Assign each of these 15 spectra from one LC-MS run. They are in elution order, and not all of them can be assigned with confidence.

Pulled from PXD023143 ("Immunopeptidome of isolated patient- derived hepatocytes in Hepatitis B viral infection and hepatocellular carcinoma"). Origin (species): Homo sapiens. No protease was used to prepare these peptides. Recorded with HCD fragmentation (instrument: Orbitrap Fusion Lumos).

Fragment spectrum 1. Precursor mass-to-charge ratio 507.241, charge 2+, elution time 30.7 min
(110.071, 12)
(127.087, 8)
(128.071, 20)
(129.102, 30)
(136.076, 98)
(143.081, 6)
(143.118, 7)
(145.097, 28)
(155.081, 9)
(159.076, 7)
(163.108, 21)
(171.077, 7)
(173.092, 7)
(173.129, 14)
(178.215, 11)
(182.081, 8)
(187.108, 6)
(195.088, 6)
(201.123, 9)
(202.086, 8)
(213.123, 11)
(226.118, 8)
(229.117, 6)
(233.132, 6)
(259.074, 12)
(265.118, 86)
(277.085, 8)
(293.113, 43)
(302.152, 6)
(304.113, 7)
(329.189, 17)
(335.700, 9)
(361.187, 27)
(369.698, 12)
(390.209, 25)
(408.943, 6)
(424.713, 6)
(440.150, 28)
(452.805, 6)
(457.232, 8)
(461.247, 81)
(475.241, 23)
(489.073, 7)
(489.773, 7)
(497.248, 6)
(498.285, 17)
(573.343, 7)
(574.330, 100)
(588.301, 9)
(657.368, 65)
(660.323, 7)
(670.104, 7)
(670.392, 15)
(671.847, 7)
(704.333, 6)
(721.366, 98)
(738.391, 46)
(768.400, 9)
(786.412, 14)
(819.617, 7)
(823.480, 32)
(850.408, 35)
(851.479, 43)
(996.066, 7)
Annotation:
- 390.209: y3 +NRT
- 461.247: y4 +A
- 574.330: y5 +L
- 721.366: y6 +M[+15.9949]
- 361.187: y6^2+
- 850.408: y7 +E
- 293.113: b2 +YE
- 440.150: b3 +M[+15.9949]
- 657.368: y6-64
- 704.333: y6-17
- 329.189: y6-64^2+
- 786.412: y7-64
- 265.118: a2
- 475.241: prec-64^2+
- 259.074: internal-EM[+15.9949]-18
- 277.085: internal-EM[+15.9949]
- 136.076: immonium Y
Suggested sequence: YEM[+15.9949]LANRT
P(correct): 99%
Not ruled out: none found
Elemental formula: C42H68N12O15S
Bonds covered: 5 of 7
Source protein: Protein transport protein Sec23B (SEC23B, Q15437)
Organism: Homo sapiens
Neutral mass: 1012.467 Da
Order taken from the database: N6-T8

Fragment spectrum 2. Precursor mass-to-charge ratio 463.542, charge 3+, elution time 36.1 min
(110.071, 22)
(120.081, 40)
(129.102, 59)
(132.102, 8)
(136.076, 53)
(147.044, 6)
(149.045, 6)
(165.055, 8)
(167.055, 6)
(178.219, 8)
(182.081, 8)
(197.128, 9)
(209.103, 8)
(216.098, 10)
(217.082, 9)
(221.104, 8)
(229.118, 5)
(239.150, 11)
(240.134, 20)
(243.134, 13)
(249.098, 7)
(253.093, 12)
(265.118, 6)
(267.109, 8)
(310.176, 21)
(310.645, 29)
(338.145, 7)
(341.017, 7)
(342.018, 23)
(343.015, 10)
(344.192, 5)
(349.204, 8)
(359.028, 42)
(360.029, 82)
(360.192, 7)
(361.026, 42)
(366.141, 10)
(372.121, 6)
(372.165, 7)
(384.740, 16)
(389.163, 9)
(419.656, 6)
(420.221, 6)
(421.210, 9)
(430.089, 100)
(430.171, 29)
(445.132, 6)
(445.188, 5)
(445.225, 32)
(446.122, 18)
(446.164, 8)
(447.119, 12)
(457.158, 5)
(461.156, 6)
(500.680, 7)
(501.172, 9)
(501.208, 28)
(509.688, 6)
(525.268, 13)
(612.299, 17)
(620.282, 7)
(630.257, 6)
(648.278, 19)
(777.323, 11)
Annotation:
- 182.081: y1 +Y
- 310.176: y2 +K
- 525.268: y4 +SQ
- 612.299: y5 +S
- 430.171: b3 +YEH
- 501.208: b4 +A
- 648.278: b5 +F
- 777.323: b6 +E
- 389.163: b6^2+
- 420.221: y3-18
- 421.210: y3-17
- 265.118: a2
- 620.282: a5
- 338.145: internal-EHA
- 344.192: internal-SQK
- 110.071: immonium H
- 120.081: immonium F
- 136.076: immonium Y
Suggested sequence: YEHAFESSQKY
P(correct): 99%
Not ruled out: none found
Elemental formula: C63H85N15O21
Bonds covered: 7 of 10
Neutral mass: 1387.604 Da
Order taken from the database: Y1-H3, S8-Q9

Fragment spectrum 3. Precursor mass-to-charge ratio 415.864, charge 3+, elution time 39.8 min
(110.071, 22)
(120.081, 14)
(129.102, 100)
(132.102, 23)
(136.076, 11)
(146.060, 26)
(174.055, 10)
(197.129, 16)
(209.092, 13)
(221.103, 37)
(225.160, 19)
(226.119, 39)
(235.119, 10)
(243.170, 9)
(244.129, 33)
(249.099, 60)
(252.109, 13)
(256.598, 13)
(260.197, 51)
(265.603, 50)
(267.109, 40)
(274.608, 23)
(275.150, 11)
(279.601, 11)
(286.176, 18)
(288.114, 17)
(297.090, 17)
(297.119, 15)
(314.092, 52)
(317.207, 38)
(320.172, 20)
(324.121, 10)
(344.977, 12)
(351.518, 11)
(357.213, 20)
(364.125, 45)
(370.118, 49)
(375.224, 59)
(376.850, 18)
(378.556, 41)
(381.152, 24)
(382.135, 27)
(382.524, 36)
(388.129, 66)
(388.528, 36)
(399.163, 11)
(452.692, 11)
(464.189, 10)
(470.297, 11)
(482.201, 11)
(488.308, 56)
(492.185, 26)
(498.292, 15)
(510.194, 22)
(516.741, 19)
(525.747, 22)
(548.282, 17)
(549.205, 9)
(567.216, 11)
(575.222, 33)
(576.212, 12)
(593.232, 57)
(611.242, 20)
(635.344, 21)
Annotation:
- 132.102: y1 +L
- 260.197: y2 +K
- 375.224: y3 +D
- 488.308: y4 +L
- 635.344: y5 +M[+15.9949]
- 267.109: b2 +EH
- 382.135: b3 +D
- 510.194: b4 +Q
- 611.242: b5 +T
- 243.170: y2-17
- 357.213: y3-18
- 470.297: y4-18
- 249.099: b2-18
- 364.125: b3-18
- 492.185: b4-18
- 593.232: b5-18
- 297.119: b5-18^2+
- 482.201: a4
- 381.152: internal-HDQ
- 110.071: immonium H
Suggested sequence: EHDQTM[+15.9949]LDKL
P(correct): 99%
Not ruled out: none found
Elemental formula: C51H84N14O20S
Bonds covered: 8 of 9
Source protein: CLIP-associating protein 1 (CLASP1, Q7Z460)
Organism: Homo sapiens
Neutral mass: 1244.570 Da
Order taken from the database: E1-H2

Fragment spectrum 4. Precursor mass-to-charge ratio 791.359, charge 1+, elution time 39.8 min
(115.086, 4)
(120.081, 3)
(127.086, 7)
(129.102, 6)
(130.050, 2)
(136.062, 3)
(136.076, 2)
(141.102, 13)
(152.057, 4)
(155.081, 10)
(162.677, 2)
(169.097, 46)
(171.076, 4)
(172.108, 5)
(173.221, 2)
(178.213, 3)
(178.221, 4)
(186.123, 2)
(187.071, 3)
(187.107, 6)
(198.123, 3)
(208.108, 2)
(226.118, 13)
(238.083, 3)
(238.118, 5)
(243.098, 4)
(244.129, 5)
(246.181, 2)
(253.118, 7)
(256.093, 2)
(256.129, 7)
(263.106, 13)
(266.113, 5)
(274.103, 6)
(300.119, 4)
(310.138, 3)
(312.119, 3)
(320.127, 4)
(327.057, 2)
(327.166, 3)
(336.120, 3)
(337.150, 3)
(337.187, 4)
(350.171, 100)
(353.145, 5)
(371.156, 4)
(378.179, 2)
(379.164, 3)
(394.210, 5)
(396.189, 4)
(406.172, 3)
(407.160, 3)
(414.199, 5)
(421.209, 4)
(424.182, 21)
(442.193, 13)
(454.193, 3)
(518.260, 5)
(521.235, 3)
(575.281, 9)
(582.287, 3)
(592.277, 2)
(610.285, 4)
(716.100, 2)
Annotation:
- 253.118: y2 +AY
- 350.171: y3 +P
- 421.209: y4 +A
- 518.260: y5 +P
- 575.281: y6 +G
- 274.103: b3 +SEG
- 371.156: b4 +P
- 442.193: b5 +A
- 610.285: b7 +PA
- 353.145: b4-18
- 424.182: b5-18
- 521.235: b6-18
- 592.277: b7-18
- 414.199: a5
- 582.287: a7
- 127.086: internal-GP-28
- 141.102: internal-PA-28
- 155.081: internal-GP
- 169.097: internal-PA
- 187.071: internal-EG
- 226.118: internal-GPA
- 337.187: internal-PAPA
- 136.076: immonium Y
Suggested sequence: SEGPAPAY
P(correct): 95%
Not ruled out: none found
Elemental formula: C35H50N8O13
Bonds covered: 6 of 7
Source protein: Atypical kinase COQ8A, mitochondrial (COQ8A, Q8NI60)
Organism: Homo sapiens
Neutral mass: 790.352 Da
Order taken from the database: S1-E2

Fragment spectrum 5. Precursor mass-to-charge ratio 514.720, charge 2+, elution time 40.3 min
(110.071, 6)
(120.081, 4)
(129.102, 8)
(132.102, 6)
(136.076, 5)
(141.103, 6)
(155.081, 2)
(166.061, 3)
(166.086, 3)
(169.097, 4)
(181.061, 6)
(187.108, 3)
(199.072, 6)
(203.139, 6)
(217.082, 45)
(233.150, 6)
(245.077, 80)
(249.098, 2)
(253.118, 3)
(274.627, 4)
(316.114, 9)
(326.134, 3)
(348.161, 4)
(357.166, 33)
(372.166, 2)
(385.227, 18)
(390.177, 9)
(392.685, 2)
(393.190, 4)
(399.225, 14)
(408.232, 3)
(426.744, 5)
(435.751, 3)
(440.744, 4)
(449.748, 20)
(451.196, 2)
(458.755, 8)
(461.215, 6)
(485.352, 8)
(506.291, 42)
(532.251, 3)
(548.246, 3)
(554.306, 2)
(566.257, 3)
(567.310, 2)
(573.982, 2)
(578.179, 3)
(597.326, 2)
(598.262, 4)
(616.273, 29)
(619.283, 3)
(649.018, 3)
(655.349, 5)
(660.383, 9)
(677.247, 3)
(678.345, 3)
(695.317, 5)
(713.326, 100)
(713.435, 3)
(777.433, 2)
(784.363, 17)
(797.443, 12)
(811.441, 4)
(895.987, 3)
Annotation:
- 166.086: y1 +F
- 253.118: y2 +S
- 390.177: y3 +H
- 616.273: y5 +PE
- 713.326: y6 +P
- 357.166: y6^2+
- 784.363: y7 +A
- 392.685: y7^2+
- 245.077: b2 +DE
- 316.114: b3 +A
- 372.166: y3-18
- 598.262: y5-18
- 695.317: y6-18
- 348.161: y6-18^2+
- 217.082: a2
- 141.103: internal-AP-28
- 169.097: internal-AP
- 451.196: internal-PEHS
- 461.215: internal-PPEH
- 548.246: internal-PPEHS
- 110.071: immonium H
- 120.081: immonium F
Suggested sequence: DEAPPEHSF
P(correct): 99%
Not ruled out: none found
Elemental formula: C45H61N11O17
Bonds covered: 6 of 8
Source protein: Protein phosphatase Slingshot homolog 2 (SSH2, Q76I76)
Organism: Homo sapiens
Neutral mass: 1027.425 Da
Order taken from the database: D1-E2, P5-E6

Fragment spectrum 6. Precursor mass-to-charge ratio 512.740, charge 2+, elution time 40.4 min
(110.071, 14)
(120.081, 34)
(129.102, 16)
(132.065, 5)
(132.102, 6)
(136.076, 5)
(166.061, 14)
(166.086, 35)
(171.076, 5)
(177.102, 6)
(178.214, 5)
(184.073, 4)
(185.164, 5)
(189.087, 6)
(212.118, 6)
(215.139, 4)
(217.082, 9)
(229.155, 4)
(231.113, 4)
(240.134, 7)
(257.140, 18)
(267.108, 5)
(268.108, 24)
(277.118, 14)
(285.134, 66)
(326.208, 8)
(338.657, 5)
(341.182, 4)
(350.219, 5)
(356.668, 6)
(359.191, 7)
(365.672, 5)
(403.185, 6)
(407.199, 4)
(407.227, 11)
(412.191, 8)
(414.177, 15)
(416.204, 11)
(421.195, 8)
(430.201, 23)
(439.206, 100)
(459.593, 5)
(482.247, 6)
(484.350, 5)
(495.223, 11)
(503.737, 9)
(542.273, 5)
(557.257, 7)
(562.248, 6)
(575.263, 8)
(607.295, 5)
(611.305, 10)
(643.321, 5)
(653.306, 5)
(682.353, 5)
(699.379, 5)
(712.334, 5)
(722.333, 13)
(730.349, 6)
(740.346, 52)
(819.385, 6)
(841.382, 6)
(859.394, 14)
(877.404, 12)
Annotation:
- 166.086: y1 +F
- 611.305: y5
- 740.346: y6 +E
- 877.404: y7 +H
- 439.206: y7^2+
- 285.134: b2 +FH
- 414.177: b3 +E
- 542.273: b4 +K
- 643.321: b5 +T
- 730.349: b6 +S
- 859.394: b7 +E
- 430.201: b7^2+
- 277.118: y2-18
- 722.333: y6-18
- 712.334: b6-18
- 841.382: b7-18
- 421.195: b7-18^2+
- 257.140: a2
- 503.737: prec-18^2+
- 171.076: internal-TS-18
- 189.087: internal-TS
- 217.082: internal-SE
- 267.108: internal-HE
- 341.182: internal-EKT-18
- 359.191: internal-EKT
- 110.071: immonium H
- 120.081: immonium F
Suggested sequence: FHEKTSEF
P(correct): 99%
Not ruled out: none found
Elemental formula: C47H65N11O15
Bonds covered: 7 of 7
Source protein: Cationic amino acid transporter 2 (SLC7A2, P52569)
Organism: Homo sapiens
Neutral mass: 1023.465 Da
Order taken from the database: none

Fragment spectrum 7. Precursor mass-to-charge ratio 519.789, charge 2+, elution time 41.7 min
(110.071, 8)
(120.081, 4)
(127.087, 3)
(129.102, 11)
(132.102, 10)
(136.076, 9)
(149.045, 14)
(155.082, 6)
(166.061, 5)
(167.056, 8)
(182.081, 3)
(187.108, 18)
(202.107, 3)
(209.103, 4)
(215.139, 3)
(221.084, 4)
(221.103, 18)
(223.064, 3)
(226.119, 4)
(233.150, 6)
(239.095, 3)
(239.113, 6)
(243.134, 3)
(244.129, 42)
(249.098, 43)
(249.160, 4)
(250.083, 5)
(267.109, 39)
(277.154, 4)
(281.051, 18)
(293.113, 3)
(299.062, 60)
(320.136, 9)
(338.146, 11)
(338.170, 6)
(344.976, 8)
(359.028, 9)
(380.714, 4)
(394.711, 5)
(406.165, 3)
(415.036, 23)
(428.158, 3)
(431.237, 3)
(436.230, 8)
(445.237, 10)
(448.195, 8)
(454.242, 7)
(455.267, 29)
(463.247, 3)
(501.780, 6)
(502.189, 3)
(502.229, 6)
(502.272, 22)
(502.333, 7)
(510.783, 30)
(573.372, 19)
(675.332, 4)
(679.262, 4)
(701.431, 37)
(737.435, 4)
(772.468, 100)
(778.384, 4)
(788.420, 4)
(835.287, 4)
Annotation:
- 132.102: y1 +L
- 233.150: y2 +T
- 502.333: y4 +RL
- 573.372: y5 +A
- 701.431: y6 +Q
- 772.468: y7 +A
- 455.267: y8^2+ +H
- 267.109: b2 +EH
- 338.146: b3 +A
- 454.242: b8^2+
- 215.139: y2-18
- 249.098: b2-18
- 320.136: b3-18
- 448.195: b4-18
- 675.332: b6-18
- 338.170: b6-18^2+
- 788.420: b7-18
- 394.711: b7-18^2+
- 445.237: b8-18^2+
- 239.113: a2
- 510.783: prec-18^2+
- 209.103: internal-HA
- 110.071: immonium H
Suggested sequence: EHAQARLTL
P(correct): 99%
Not ruled out: none found
Elemental formula: C44H75N15O14
Bonds covered: 7 of 8
Source protein: Furin (FURIN, P09958)
Organism: Homo sapiens
Neutral mass: 1037.563 Da
Order taken from the database: R6-L7

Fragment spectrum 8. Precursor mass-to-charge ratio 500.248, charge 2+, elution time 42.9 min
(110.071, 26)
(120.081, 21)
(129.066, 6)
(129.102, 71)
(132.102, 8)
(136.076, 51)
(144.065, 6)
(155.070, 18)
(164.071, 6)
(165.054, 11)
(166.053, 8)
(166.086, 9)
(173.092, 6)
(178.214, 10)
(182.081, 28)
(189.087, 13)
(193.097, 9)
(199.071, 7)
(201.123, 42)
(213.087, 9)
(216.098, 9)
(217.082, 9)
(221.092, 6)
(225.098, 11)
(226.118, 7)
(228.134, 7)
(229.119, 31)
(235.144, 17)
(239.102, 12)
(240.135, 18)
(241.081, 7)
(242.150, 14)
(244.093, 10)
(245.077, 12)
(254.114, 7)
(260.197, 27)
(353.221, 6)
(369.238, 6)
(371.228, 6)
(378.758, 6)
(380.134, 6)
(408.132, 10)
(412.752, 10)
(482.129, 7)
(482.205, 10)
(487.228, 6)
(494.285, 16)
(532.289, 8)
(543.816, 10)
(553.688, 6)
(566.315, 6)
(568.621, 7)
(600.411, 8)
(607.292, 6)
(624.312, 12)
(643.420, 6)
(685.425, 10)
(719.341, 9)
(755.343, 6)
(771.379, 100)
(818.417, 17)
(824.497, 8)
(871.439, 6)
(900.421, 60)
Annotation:
- 182.081: y1 +Y
- 239.102: y2 +G
- 624.312: y5 +RQT
- 771.379: y6 +F
- 900.421: y7 +E
- 229.119: b2 +VE
- 532.289: b4 +FR
- 818.417: b7 +QTG
- 164.071: y1-18
- 221.092: y2-18
- 201.123: a2
- 120.081: immonium F
- 136.076: immonium Y
Suggested sequence: VEFRQTGY
P(correct): 99%
Not ruled out: none found
Elemental formula: C45H66N12O14
Bonds covered: 6 of 7
Neutral mass: 998.481 Da
Order taken from the database: Q5-T6

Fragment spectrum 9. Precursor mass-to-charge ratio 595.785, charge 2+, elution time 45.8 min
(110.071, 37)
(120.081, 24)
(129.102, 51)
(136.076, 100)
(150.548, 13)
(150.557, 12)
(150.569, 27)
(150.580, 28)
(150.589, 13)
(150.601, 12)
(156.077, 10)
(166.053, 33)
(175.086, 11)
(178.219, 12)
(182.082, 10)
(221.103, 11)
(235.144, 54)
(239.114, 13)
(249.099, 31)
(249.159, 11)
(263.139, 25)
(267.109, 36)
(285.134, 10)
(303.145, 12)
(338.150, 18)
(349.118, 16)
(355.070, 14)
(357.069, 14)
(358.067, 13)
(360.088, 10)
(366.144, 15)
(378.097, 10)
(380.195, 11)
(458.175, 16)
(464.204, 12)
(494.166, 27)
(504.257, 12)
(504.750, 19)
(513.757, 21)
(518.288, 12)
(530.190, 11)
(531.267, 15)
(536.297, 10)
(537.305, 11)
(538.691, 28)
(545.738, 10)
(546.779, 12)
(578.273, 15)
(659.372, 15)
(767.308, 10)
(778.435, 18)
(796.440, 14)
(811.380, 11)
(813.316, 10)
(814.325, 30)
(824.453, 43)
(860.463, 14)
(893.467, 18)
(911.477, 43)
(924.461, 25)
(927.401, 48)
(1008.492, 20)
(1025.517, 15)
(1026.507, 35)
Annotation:
- 166.053: y1 +M[+15.9949]
- 811.380: y6
- 924.461: y7 +I
- 531.267: y8^2+ +H
- 267.109: b2 +EH
- 380.195: b3 +I
- 536.297: b4 +R
- 796.440: b6 +FI
- 911.477: b7 +D
- 1025.517: b8 +N
- 378.097: y3-17
- 860.463: y7-64
- 249.099: b2-18
- 518.288: b4-18
- 778.435: b6-18
- 893.467: b7-18
- 1008.492: b8-17
- 504.257: b8-18^2+
- 504.750: b8-17^2+
- 239.114: a2
- 110.071: immonium H
- 120.081: immonium F
Suggested sequence: EHIRFIDNM[+15.9949]
P(correct): 99%
Not ruled out: none found
Elemental formula: C51H79N15O16S
Bonds covered: 7 of 8
Source protein: Endoribonuclease Dicer (DICER1, Q9UPY3)
Organism: Homo sapiens
Neutral mass: 1189.555 Da
Order taken from the database: F5-I6

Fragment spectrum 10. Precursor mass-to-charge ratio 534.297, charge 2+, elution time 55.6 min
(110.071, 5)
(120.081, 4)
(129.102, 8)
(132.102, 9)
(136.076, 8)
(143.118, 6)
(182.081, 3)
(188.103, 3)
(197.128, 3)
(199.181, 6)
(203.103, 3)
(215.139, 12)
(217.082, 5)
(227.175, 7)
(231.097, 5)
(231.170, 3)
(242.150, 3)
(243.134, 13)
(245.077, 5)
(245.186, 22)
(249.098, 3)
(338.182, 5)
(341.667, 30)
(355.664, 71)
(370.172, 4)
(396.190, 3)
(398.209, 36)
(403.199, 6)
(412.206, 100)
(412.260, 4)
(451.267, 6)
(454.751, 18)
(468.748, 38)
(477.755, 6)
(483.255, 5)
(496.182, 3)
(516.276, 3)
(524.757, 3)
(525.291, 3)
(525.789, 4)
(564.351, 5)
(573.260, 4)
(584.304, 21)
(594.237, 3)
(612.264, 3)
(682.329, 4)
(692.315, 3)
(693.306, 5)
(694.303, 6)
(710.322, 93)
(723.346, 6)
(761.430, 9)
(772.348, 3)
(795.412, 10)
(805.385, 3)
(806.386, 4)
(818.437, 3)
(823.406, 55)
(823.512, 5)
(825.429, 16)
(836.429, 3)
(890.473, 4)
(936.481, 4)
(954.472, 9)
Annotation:
- 132.102: y1 +L
- 245.186: y2 +L
- 823.512: y7
- 412.260: y7^2+
- 245.077: b2 +DE
- 573.260: b5 +TRA
- 710.322: b6 +H
- 355.664: b6^2+
- 823.406: b7 +L
- 412.206: b7^2+
- 936.481: b8 +L
- 468.748: b8^2+
- 227.175: y2-18
- 692.315: b6-18
- 806.386: b7-17
- 403.199: b7-18^2+
- 217.082: a2
- 682.329: a6
- 795.412: a7
- 525.291: prec-18^2+
- 203.103: internal-ET-28
- 231.097: internal-ET
- 110.071: immonium H
- 525.789: prec-18^2+ 13C
Suggested sequence: DETRAHLLL
P(correct): 99%
Not ruled out: none found
Elemental formula: C46H78N14O15
Bonds covered: 5 of 8
Source protein: Adenosine deaminase 2 (ADA2, Q9NZK5)
Organism: Homo sapiens
Neutral mass: 1066.579 Da
Order taken from the database: D1-E2, T3-A5

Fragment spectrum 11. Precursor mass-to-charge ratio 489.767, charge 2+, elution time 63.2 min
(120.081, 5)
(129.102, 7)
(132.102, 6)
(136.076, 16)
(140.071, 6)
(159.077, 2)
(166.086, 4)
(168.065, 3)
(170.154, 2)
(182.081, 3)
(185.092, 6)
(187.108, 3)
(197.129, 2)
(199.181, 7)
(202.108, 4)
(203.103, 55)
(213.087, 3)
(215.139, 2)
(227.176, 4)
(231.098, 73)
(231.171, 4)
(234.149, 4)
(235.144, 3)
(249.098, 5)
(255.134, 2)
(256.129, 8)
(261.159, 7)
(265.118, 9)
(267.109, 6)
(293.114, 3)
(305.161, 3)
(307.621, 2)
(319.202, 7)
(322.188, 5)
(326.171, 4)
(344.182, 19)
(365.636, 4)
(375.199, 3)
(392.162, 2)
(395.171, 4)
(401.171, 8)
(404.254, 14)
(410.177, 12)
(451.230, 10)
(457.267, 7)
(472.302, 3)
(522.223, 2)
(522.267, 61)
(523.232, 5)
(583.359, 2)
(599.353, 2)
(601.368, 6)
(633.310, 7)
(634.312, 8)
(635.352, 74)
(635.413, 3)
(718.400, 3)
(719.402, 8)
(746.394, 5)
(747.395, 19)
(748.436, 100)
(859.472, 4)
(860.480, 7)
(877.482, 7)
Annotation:
- 166.086: y1 +F
- 322.188: y2 +R
- 451.230: y3 +E
- 522.267: y4 +A
- 635.352: y5 +L
- 748.436: y6 +L
- 877.482: y7 +E
- 231.098: b2 +TE
- 344.182: b3 +L
- 457.267: b4 +L
- 305.161: y2-17
- 859.472: y7-18
- 213.087: b2-18
- 326.171: b3-18
- 203.103: a2
- 199.181: internal-LL-28
- 227.176: internal-LL
- 120.081: immonium F
Suggested sequence: TELLAERF
P(correct): 99%
Not ruled out: none found
Elemental formula: C44H71N11O14
Bonds covered: 7 of 7
Source protein: Nonsense-mediated mRNA decay factor SMG5 (SMG5, Q9UPR3)
Organism: Homo sapiens
Neutral mass: 977.519 Da
Order taken from the database: none

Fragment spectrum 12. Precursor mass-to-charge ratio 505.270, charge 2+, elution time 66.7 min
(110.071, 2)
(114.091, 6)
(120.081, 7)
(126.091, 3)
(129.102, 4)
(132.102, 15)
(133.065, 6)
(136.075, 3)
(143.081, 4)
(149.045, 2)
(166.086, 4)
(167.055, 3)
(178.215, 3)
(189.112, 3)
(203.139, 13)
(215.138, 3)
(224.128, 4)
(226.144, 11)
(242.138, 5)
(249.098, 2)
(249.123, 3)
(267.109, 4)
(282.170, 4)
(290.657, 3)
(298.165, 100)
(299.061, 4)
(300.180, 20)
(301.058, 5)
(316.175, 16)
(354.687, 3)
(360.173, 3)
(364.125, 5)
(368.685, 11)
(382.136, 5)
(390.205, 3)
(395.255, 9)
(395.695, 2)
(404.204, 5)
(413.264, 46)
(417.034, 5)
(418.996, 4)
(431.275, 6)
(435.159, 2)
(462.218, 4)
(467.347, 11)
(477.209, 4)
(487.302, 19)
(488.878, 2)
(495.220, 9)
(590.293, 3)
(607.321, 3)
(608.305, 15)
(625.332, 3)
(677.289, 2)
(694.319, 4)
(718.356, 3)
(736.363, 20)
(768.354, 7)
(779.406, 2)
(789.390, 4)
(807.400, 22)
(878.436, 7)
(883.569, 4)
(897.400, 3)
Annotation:
- 132.102: y1 +L
- 203.139: y2 +A
- 267.109: b2 +EH
- 382.136: b3 +D
- 495.220: b4 +L
- 608.305: b5 +L
- 736.363: b6 +Q
- 368.685: b6^2+
- 807.400: b7 +A
- 404.204: b7^2+
- 878.436: b8 +A
- 114.091: y1-18
- 249.098: b2-18
- 364.125: b3-18
- 477.209: b4-18
- 590.293: b5-18
- 718.356: b6-18
- 360.173: b6-17^2+
- 789.390: b7-18
- 779.406: a7
- 110.071: immonium H
Suggested sequence: EHDLLQAAL
P(correct): 99%
Not ruled out: none found
Elemental formula: C44H72N12O15
Bonds covered: 7 of 8
Source protein: Kelch-like protein 36 (KLHL36, Q8N4N3)
Organism: Homo sapiens
Neutral mass: 1008.525 Da
Order taken from the database: E1-H2

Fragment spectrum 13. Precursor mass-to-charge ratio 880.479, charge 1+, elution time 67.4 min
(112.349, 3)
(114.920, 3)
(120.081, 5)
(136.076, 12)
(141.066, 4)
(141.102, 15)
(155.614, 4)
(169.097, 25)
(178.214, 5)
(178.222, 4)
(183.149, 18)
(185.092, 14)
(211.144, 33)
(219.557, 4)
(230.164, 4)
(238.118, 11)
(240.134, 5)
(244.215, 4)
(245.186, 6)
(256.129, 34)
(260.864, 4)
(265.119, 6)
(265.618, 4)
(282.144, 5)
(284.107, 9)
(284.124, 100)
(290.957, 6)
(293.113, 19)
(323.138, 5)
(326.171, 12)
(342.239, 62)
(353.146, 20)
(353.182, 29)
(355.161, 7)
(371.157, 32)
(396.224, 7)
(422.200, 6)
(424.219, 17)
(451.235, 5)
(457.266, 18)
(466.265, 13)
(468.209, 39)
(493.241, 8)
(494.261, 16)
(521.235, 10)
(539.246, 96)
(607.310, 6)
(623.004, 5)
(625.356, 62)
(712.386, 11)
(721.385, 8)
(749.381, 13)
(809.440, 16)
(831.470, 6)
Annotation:
- 245.186: y2 +LL
- 342.239: y3 +P
- 457.266: y4 +D
- 625.356: y6 +PA
- 712.386: y7 +S
- 809.440: y8 +P
- 169.097: b2 +AP
- 256.129: b3 +S
- 353.182: b4 +P
- 424.219: b5 +A
- 539.246: b6 +D
- 749.381: b8 +PL
- 521.235: b6-18
- 141.102: a2
- 396.224: a5
- 721.385: a8
- 183.149: internal-PL-28
- 185.092: internal-PS
- 211.144: internal-PL
- 282.144: internal-PSP
- 284.124: internal-PAD
- 326.171: internal-DPL
- 371.157: internal-SPAD
- 468.209: internal-PSPAD
- 494.261: internal-PADPL
Suggested sequence: APSPADPLL
P(correct): 99%
Not ruled out: none found
Elemental formula: C40H65N9O13
Bonds covered: 8 of 8
Source protein: Cdc42 effector protein 5 (CDC42EP5, Q6NZY7)
Organism: Homo sapiens
Neutral mass: 879.472 Da
Order taken from the database: none

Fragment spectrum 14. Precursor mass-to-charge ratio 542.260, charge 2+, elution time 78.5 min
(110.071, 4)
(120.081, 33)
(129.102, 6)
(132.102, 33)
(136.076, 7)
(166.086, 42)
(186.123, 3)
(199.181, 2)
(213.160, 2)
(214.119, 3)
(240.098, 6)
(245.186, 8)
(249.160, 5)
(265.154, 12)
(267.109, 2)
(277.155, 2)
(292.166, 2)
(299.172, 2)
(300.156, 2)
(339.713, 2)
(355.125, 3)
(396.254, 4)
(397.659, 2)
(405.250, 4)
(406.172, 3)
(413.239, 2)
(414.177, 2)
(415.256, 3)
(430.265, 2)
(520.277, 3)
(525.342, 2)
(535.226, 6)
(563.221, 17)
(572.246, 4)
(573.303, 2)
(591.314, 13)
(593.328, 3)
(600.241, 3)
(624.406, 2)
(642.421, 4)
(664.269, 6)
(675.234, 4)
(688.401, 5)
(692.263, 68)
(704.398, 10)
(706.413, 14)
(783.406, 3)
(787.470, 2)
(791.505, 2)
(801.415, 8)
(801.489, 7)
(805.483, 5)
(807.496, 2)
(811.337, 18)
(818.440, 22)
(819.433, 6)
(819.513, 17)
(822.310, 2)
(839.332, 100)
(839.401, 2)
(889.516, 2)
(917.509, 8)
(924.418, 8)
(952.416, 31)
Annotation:
- 132.102: y1 +I
- 245.186: y2 +L
- 240.098: b2 +[-17.0265]-QQ
- 355.125: b3 +D
- 563.221: b5 +AH
- 692.263: b6 +E
- 839.332: b7 +F
- 952.416: b8 +L
- 675.234: b6-17
- 822.310: b7-17
- 535.226: a5
- 664.269: a6
- 811.337: a7
- 924.418: a8
- 267.109: internal-HE
- 414.177: internal-HEF
- 110.071: immonium H
- 120.081: immonium F
Suggested sequence: [-17.0265]-QQDAHEFLI
P(correct): 99%
Not ruled out: none found
Elemental formula: C49H70N12O16
Bonds covered: 6 of 8
Neutral mass: 1082.505 Da
Order taken from the database: Q1-Q2, A4-H5

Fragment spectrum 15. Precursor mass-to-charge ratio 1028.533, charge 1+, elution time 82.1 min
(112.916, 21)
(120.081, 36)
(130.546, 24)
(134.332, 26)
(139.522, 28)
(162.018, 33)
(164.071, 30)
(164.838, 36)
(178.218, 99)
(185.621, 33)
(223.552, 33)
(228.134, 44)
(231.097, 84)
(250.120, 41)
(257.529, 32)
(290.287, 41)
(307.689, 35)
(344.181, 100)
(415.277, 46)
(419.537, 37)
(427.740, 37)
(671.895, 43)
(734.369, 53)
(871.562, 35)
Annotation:
- 231.097: b2 +TE
- 344.181: b3 +I
- 734.369: b6 +LNY
- 164.071: y1-18
Suggested sequence: TEILNYIY
P(correct): 75%
Not ruled out: none of these (25%)
Neutral mass: 1027.526 Da